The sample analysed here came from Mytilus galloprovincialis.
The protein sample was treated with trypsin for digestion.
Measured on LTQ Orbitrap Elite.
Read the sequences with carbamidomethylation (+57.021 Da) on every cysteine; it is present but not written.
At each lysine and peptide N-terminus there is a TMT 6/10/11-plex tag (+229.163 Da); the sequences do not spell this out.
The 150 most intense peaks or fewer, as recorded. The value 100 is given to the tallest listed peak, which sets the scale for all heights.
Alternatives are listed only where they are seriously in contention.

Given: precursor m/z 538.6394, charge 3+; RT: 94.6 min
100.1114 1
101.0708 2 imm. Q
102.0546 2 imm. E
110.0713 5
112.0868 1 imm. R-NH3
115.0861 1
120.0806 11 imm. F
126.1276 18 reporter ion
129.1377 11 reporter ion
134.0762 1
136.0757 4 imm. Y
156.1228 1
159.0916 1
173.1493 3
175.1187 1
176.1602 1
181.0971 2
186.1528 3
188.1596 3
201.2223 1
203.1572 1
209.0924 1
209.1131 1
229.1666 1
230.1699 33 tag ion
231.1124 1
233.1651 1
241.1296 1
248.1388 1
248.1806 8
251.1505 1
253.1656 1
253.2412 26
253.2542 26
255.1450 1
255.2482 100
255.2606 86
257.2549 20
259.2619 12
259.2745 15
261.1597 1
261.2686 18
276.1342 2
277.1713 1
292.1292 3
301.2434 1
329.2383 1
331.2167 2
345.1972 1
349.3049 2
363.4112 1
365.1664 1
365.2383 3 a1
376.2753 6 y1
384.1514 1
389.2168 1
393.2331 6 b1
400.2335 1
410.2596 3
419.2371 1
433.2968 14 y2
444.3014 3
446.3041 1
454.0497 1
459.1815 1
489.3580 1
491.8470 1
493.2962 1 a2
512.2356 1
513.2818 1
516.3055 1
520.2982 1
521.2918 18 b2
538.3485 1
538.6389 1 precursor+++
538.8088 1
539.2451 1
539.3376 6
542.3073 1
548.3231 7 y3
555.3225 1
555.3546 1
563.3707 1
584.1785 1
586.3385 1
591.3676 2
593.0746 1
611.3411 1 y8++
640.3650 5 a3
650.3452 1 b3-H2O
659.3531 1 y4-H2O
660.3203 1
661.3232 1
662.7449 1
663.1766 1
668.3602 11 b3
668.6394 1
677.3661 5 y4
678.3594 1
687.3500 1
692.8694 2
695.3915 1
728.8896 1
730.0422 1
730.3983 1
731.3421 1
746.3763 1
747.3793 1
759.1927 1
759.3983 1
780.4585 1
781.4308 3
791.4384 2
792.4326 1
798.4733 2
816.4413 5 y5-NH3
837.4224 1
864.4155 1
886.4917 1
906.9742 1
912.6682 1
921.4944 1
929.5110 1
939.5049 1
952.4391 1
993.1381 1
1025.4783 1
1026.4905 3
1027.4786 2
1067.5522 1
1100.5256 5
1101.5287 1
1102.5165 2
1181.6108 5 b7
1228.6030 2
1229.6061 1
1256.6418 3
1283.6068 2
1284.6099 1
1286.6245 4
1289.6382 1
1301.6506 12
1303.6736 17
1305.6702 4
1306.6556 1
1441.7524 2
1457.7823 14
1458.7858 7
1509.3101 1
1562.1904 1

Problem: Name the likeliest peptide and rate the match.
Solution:
1. YQFLREDGK, probability 99%